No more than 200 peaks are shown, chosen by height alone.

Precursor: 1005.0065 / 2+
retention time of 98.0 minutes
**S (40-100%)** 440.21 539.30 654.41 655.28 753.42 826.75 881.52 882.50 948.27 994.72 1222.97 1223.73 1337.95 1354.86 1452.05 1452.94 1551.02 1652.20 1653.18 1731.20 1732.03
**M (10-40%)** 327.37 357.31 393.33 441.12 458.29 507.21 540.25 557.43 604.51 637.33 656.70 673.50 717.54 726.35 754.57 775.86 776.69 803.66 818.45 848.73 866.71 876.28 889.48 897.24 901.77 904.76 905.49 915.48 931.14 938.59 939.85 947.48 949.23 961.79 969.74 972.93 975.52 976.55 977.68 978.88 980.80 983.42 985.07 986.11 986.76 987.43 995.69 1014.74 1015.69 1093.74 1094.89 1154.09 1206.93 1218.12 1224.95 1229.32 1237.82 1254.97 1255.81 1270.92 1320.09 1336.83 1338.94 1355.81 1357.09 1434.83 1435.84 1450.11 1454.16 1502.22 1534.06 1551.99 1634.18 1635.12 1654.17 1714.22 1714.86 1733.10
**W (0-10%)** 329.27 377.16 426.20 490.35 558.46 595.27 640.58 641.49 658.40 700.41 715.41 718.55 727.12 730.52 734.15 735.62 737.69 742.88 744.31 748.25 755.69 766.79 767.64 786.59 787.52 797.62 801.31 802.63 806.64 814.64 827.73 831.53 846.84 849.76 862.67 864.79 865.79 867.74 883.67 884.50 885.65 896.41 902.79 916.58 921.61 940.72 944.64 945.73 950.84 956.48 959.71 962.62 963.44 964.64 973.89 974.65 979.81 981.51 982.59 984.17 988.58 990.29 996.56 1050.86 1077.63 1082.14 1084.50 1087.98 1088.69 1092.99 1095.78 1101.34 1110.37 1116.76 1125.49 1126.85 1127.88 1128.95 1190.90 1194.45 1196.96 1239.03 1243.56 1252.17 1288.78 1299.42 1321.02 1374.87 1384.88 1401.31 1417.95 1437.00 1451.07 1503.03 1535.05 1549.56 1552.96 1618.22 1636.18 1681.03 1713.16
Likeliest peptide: [Carbamyl]-ASGVTVNDEVIKVFNDMK
Est. probability: 0.75
Observed mass: 2007.998 Da
Marked peaks: 1452.05 -> y12, 881.52 -> y7, 1452.94 -> y12 13C, 948.27 -> y17(2+), 654.41 -> y5, 826.75 -> y14(2+), 753.42 -> y6, 1222.97 -> y10, 994.72 -> y8, 1652.20 -> y14, 1653.18 -> y14 13C, 1551.02 -> y13, 1337.95 -> y11, 655.28 -> y5 13C, 882.50 -> y7 13C, 754.57 -> y6 13C, 904.76 -> y16(2+), 507.21 -> y4, 1093.74 -> y9, 1338.94 -> y11 13C, 1551.99 -> y13 13C, 1094.89 -> y9 13C, 977.68 -> y8-NH3, 995.69 -> y8 13C, 876.28 -> y15(2+), 393.33 -> y3, 490.35 -> y4-NH3

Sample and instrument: The sample under study is from Mus musculus. Digest: trypsin. Fragment spectra were generated by CID and measured on LTQ Orbitrap Elite. Low-resolution MS/MS; allow 0.5 m/z on fragment masses.